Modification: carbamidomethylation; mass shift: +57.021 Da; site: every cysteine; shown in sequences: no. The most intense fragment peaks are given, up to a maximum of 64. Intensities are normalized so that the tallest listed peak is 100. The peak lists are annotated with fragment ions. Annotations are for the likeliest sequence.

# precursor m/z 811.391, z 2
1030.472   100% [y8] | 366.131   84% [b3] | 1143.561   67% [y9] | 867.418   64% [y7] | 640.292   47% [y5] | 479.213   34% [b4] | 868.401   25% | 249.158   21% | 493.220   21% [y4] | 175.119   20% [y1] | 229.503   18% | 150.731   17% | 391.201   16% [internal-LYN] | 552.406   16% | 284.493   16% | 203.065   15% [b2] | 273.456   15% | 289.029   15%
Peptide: SDYLLYNLFGCTR, confident, 99%
Elemental formula: C73H108N18O22S; Theoretical neutral mass: 1620.7606 Da; Intensity explained: 76%; Neutral mass: 1620.767 Da; Order not fixed by the main ion series: S1-D2, N7-L8, G10-T12

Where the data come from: Recorded for this sample: organism: Plasmodium falciparum; strain: NF54; extract: streptavidin pull-down of biotinylated proteins; method: nanoLC-MS/MS Orbitrap Exploris 480 DDA positive mode. Proteolysis: trypsin. Fragmentation technique: HCD.